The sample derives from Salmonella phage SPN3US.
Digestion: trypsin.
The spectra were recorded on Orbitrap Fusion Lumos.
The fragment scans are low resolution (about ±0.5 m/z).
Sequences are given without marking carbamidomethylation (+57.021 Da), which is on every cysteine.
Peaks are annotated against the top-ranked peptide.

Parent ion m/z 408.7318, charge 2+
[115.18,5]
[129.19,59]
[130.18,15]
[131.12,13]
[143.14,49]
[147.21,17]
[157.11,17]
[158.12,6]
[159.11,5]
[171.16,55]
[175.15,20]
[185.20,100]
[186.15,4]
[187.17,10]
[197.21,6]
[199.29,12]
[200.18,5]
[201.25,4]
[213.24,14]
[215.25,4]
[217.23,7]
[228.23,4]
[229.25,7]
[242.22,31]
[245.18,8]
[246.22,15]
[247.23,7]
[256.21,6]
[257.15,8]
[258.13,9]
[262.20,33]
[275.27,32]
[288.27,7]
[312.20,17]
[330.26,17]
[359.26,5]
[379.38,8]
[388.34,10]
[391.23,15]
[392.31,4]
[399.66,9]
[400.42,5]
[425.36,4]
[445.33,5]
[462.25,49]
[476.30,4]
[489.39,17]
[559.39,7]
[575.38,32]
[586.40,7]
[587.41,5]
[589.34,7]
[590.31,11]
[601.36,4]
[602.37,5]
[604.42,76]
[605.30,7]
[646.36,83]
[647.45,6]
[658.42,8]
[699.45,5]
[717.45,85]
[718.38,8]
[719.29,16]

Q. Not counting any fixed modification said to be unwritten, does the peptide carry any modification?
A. None to report.

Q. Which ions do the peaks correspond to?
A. y7 at 717.45; y6 at 646.36; b2 at 171.16; a2 at 143.14; y4 at 462.25; y2 at 262.20; y5 at 575.38; b3 at 242.22; y1 at 175.15; y1-H2O at 157.11; y3 at 391.23; parent-H2O(2+) at 399.66; y7 13C at 718.38; y2-NH3 at 245.18; y5(2+) at 288.27; y6 13C at 647.45; y7(2+) at 359.26; y7-H2O at 699.45; y4-NH3 at 445.33; y3 13C at 392.31

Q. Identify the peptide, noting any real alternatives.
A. VAALAESR
Estimated confidence: 0.99

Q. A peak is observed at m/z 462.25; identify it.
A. m/z 462.25 represents y4, namely the last 4 residues (AESR), charge 1+.

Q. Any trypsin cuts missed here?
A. None.

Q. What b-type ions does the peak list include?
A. b2 and b3.

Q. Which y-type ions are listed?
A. y1, y2, y3, y4, y5, y6 and y7.